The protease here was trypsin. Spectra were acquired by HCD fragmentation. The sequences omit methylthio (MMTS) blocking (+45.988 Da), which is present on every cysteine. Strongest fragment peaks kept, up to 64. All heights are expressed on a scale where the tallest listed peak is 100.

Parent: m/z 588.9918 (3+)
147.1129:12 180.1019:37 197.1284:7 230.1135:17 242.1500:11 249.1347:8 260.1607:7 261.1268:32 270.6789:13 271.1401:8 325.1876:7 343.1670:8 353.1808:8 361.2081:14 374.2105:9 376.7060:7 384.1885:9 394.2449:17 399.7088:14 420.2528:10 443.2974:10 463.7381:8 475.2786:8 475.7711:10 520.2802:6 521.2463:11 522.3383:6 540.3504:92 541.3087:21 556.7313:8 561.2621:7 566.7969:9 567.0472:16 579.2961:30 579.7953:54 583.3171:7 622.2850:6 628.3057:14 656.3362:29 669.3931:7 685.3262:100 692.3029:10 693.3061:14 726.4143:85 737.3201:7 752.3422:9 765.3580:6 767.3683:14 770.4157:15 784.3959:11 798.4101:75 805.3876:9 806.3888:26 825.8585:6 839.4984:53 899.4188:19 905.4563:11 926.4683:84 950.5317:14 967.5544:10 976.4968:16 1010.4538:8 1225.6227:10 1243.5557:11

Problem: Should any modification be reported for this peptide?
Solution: Nope.

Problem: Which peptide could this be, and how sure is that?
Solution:
  RLNEDGLQLGEPPAKK (prob. 99%)

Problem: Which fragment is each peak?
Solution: 147.1129 y1, 443.2974 y4, 540.3504 y5, 270.6789 y5++, 669.3931 y6, 726.4143 y7, 839.4984 y8, 420.2528 y8++, 967.5544 y9, 628.3057 b5, 685.3262 b6, 343.1670 b6++, 798.4101 b7, 399.7088 b7++, 926.4683 b8, 463.7381 b8++, 520.2802 b9++, 1225.6227 b11, 950.5317 y9-NH3, 475.2786 y9-H2O++, 475.7711 y9-NH3++, 770.4157 a7, 583.3171 prec-NH3+++, 242.1500 internal-LQ, 394.2449 internal-PPAK
Another precursor seems to contribute: IM[Oxidation]IM[Oxidation]TDQDQDGSHIK/3 at m/z 588.60, with 261.1268 b2, 374.2105 b3, 521.2463 b4, 541.3087 y5, 656.3362 y6, 737.3201 b6, 784.3959 y7, 899.4188 y8, 1243.5557 y11